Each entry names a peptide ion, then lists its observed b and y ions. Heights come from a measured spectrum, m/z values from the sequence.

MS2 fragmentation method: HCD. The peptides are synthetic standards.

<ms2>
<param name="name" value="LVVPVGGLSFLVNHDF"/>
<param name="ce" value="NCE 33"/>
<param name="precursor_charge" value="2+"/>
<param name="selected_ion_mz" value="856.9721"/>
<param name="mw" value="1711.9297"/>
<m_z>166.086 213.160 312.228 409.281 418.172 532.215 631.283 701.362 744.367 750.896 891.436 978.468 1148.573 1205.595 1304.663 1401.716</m_z>
<height>16 100 8 5 25 22 11 33 13 5 7 15 9 32 14 32</height>
<ion>"y1" "b2" "b3" "b4" "y3" "y4" "y5" "y13(2+)" "y6" "y14(2+)" "y7" "y8" "y10" "y11" "y12" "y13"</ion>
</ms2>

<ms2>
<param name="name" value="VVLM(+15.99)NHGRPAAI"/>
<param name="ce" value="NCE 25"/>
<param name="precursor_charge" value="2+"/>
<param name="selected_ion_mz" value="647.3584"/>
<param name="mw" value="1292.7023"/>
<m_z>199.144 312.228 491.748 546.293 548.290 581.811 584.352 597.824 721.410 835.453 923.488 982.489</m_z>
<height>12 10 22 17 100 35 20 21 19 19 19 15</height>
<ion>"b2" "b3" "y9(2+)" "b10(2+)" "y10(2+)" "b11(2+)" "y6" "y11(2+)" "y7" "y8" "b8" "y9"</ion>
</ms2>

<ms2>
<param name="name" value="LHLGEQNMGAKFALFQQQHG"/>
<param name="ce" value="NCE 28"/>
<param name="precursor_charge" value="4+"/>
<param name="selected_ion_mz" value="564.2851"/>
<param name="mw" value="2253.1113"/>
<m_z>213.098 251.150 341.157 364.234 396.704 469.215 550.298 597.274 602.317 637.836 663.835 666.346 678.357 699.353 731.867 744.342 755.895 788.888 792.400 857.426 923.440 928.464 1051.499 1075.532</m_z>
<height>64 72 19 43 16 42 66 70 22 17 19 100 42 72 39 84 51 43 91 25 20 40 22 20</height>
<ion>"y2" "b2" "y3" "b3" "b7(2+)" "y4" "b5" "y5" "y10(2+)" "y11(2+)" "b12(2+)" "y12(2+)" "b6" "b13(2+)" "y13(2+)" "y6" "b14(2+)" "y14(2+)" "b7" "y7" "b8" "y8" "b10" "y9"</ion>
</ms2>

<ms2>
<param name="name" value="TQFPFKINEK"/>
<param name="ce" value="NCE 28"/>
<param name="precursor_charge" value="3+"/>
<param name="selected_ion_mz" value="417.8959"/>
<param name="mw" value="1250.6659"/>
<m_z>147.113 230.114 377.182 389.727 390.198 438.253 503.282 511.787 631.377 778.446 875.499</m_z>
<height>28 35 3 9 12 100 23 60 23 33 31</height>
<ion>"y1" "b2" "b3" "y6(2+)" "y3" "y7(2+)" "y4" "y8(2+)" "y5" "y6" "y7"</ion>
</ms2>

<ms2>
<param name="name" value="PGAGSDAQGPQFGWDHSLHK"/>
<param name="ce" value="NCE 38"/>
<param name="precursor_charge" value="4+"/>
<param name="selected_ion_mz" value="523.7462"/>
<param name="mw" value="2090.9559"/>
<m_z>147.113 155.081 226.119 283.140 284.172 311.177 368.690 370.172 397.256 451.223 484.288 485.199 490.241 556.236 563.775 621.347 676.331 684.295 704.841 736.374 922.453 979.474 1126.543 1254.601</m_z>
<height>19 29 39 30 20 5 3 15 4 8 10 100 12 14 13 18 10 4 8 13 7 18 16 3</height>
<ion>"y1" "b2" "b3" "b4" "y2" "y5(2+)" "y6(2+)" "b5" "y3" "y11(3+)" "y4" "b6" "y8(2+)" "b7" "y9(2+)" "y5" "y11(2+)" "b8" "y12(2+)" "y6" "y7" "y8" "y9" "y10"</ion>
</ms2>

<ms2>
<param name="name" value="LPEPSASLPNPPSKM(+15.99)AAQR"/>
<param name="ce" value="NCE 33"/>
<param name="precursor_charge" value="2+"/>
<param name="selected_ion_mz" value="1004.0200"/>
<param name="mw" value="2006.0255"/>
<m_z>175.119 211.144 340.187 445.252 501.263 524.271 595.309 606.811 663.353 682.341 706.869 795.425 834.430 898.952 904.467 947.478 1001.520 1006.520 1115.563 1212.615 1325.699 1412.731</m_z>
<height>10 14 17 6 11 3 10 18 3 18 3 29 68 3 9 19 52 16 6 100 10 8</height>
<ion>"y1" "b2" "b3" "y4" "y9(2+)" "b5" "b6" "y11(2+)" "y12(2+)" "b7" "y13(2+)" "b8" "y16(2+)" "y17(2+)" "y8" "y18(2+)" "y9" "b10" "y10" "y11" "y12" "y13"</ion>
</ms2>

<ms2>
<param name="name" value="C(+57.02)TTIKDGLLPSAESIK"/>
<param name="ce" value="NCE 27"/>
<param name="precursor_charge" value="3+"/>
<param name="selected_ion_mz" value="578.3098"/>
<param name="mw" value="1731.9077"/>
<m_z>147.113 262.086 347.229 360.173 363.133 366.200 388.684 422.742 445.226 476.217 476.271 501.768 547.309 604.312 629.356 634.341 685.898 719.339 731.393 736.422 776.361 786.946 844.477 889.445 1002.529 1014.583 1129.610</m_z>
<height>2 6 3 1 3 64 1 6 6 4 1 3 4 1 3 12 1 2 100 6 4 2 5 37 11 1 1</height>
<ion>"y1" "b2" "y3" "b6(2+)" "b3" "y7(2+)" "b7(2+)" "y8(2+)" "b8(2+)" "b4" "y4" "b9(2+)" "y5" "b5" "y12(2+)" "y6" "y13(2+)" "b6" "y7" "y14(2+)" "b7" "y15(2+)" "y8" "b8" "b9" "y10" "y11"</ion>
</ms2>

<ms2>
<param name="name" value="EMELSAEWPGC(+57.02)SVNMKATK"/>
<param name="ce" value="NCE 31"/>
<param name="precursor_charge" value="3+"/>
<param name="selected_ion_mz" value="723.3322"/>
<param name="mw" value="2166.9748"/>
<m_z>147.113 248.160 261.090 319.198 390.133 447.293 519.757 548.268 578.333 596.794 661.286 689.834 692.376 754.355 789.874 791.444 833.390 878.476 889.932 954.453 1038.507 1095.529 1192.581 1378.661</m_z>
<height>20 9 19 9 15 4 3 7 3 100 2 44 13 5 8 4 19 11 5 5 7 16 81 7</height>
<ion>"y1" "y2" "b2" "y3" "b3" "y4" "y9(2+)" "y10(2+)" "y5" "y11(2+)" "b6" "y12(2+)" "y6" "y13(2+)" "y14(2+)" "y7" "y15(2+)" "y8" "y16(2+)" "y17(2+)" "y9" "y10" "y11" "y12"</ion>
</ms2>

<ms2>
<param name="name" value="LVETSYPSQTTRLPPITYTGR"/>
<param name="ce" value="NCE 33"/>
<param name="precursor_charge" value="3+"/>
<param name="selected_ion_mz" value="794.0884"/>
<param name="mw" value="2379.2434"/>
<m_z>175.119 213.160 333.188 342.202 452.748 597.299 637.864 688.388 752.418 795.934 807.436 835.941 844.460 904.489 925.992 969.508 1005.489 1020.031 1084.553</m_z>
<height>10 31 3 8 5 2 3 4 3 4 6 8 100 15 34 41 4 46 85</height>
<ion>"y1" "b2" "y3" "b3" "y8(2+)" "y5" "y11(2+)" "y12(2+)" "y13(2+)" "y14(2+)" "y7" "b15(2+)" "y15(2+)" "y8" "y16(2+)" "y17(2+)" "b9" "y18(2+)" "y19(2+)"</ion>
</ms2>

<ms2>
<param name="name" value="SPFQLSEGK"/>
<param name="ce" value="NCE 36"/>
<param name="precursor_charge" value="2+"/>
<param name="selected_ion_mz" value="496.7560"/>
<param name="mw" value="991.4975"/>
<m_z>147.113 185.092 204.134 331.179 332.160 333.177 404.714 420.209 453.240 460.219 533.293 573.303 661.352 808.420 905.473</m_z>
<height>19 62 100 1 19 29 1 96 33 18 90 5 59 98 5</height>
<ion>"y1" "b2" "y2" "y6(2+)" "b3" "y3" "y7(2+)" "y4" "y8(2+)" "b4" "y5" "b5" "y6" "y7" "y8"</ion>
</ms2>